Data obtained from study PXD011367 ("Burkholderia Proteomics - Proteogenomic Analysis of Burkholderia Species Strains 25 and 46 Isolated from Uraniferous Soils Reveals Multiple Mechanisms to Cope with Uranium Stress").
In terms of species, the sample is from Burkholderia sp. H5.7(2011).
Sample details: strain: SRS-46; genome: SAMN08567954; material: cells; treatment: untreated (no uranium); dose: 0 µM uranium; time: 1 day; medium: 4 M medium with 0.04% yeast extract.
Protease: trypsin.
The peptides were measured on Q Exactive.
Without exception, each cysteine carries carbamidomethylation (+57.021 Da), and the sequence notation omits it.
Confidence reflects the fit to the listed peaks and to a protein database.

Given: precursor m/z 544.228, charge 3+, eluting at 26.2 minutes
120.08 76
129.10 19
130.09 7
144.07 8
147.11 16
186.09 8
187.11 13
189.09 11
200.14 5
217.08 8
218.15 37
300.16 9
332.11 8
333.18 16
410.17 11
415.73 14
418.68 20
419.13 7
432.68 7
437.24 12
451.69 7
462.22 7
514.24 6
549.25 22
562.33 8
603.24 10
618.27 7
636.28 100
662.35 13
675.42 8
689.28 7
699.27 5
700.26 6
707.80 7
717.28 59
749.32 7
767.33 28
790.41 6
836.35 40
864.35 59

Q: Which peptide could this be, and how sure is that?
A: DTDRDNFMSSEDAK
Match probability: 99%

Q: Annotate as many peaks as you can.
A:
* 636.28 = y6
* 120.08 = Imm-F
* 717.28 = b6
* 864.35 = b7
* 836.35 = a7
* 218.15 = y2
* 767.33 = y7
* 549.25 = y5
* 129.10 = y1-H2O
* 147.11 = y1
* 333.18 = y3
* 189.09 = a2
* 603.24 = b5
* 332.11 = b3
* 217.08 = b2
* 749.32 = y7-H2O
* 462.22 = y4
* 432.68 = b7++
* 689.28 = a6
* 707.80 = y12++
* 618.27 = y6-H2O
* 130.09 = y1-NH3
* 700.26 = b6-NH3
* 699.27 = b6-H2O
* 200.14 = y2-H2O

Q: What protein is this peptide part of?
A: ATP-dependent Clp protease proteolytic subunit (clpP, A0A125BKY4, Burkholderia ubonensis), residues 191 to 204; number of other genes with the same peptide: 1.

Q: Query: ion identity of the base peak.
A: That peak, m/z 636.28, is y6: the last 6 residues (SSEDAK), charge 1+.

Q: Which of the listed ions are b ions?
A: b2, b3, b5, b6 and b7.

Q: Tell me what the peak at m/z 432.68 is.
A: At m/z 432.68: b7++, corresponding to the first 7 residues (DTDRDNF), charge 2+.